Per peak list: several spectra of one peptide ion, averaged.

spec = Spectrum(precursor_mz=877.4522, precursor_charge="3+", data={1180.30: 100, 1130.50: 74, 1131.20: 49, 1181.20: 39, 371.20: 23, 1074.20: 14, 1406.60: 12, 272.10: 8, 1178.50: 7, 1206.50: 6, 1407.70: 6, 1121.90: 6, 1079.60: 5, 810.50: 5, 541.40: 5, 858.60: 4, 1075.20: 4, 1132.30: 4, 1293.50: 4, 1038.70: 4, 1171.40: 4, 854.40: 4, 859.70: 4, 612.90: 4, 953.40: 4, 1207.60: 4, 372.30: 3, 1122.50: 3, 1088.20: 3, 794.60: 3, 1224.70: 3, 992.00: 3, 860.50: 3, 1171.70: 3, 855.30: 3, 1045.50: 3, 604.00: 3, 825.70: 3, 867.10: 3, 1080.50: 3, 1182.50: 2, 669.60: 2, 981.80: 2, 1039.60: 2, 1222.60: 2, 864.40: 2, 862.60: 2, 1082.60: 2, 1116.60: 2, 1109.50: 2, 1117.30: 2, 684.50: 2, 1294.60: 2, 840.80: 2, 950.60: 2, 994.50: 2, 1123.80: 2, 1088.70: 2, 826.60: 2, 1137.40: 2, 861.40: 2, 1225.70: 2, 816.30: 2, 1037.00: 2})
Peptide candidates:
#1 AIPPNNSNAAEVDLPTEDLQGLVPR (confidence 90%)
Modifications: none
Formula: C113H184N32O40
Theoretical neutral mass: 2629.3348 Da
Explained intensity: 56%
Bond coverage: 7 of 24
Marked peaks: b23++ = 1180.30, b22++ = 1130.50, y3 = 371.20, b21++ = 1074.20, b14 = 1406.60, y2 = 272.10, b12 = 1178.50, y11-H2O = 1206.50, b14 isotope = 1407.70, y5 = 541.40, b13 = 1293.50, y11++ = 612.90, y3 isotope = 372.30, y11 = 1224.70, b20++ = 1045.50, b13 isotope = 1294.60, y11 isotope = 1225.70

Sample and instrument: The sample analysed here came from Rattus norvegicus. Ions fragmented via CID. Fragment tolerance: 0.5 m/z.